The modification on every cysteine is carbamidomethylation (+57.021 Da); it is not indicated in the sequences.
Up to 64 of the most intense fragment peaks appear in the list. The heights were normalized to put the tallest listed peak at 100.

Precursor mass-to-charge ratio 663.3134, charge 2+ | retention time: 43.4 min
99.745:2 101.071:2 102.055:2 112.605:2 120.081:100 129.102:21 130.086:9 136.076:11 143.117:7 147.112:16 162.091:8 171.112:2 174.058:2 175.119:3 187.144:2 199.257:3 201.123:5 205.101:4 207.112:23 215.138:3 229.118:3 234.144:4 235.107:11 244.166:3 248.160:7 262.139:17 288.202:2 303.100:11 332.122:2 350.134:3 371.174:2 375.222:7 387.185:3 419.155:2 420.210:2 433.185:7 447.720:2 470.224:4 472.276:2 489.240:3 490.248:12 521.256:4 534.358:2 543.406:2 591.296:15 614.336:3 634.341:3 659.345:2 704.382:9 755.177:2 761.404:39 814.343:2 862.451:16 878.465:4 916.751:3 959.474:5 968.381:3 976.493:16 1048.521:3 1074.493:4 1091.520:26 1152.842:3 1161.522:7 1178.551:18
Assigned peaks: 120.081 is F immonium, 129.102 is y1-H2O, 130.086 is y1-NH3, 143.117 is internal GL-CO, 147.112 is y1, 171.112 is internal GL, 187.144 is internal LT-CO, 201.123 is internal DI-CO, 207.112 is a2, 215.138 is internal LT, 229.118 is internal DI, 235.107 is b2, 262.139 is y2, 332.122 is b3-H2O, 350.134 is b3, 375.222 is y3, 387.185 is internal GLTD, 490.248 is y4, 591.296 is y5, 704.382 is y6, 761.404 is y7, 862.451 is y8, 959.474 is y9-NH3, 976.493 is y9, 1074.493 is y10-NH3, 1091.520 is y10, 1178.551 is y11
Best candidate: FSDNTGLTDIDK, probability 0.99
Chemical formula: C56H88N14O23; Theoretical neutral mass: 1324.6147 Da; Mass error: -1.8 ppm; Bond coverage: 11 of 11; Taxon: Schistosoma mansoni; Residues whose order the peaks leave open: none

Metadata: Taxon: Schistosoma mansoni. Experimental condition: material: esophageal fragment of adult worm; time: adult, 45 days after mouse infection. Protein cleavage by trypsin. Note that the instrument was Q Exactive HF.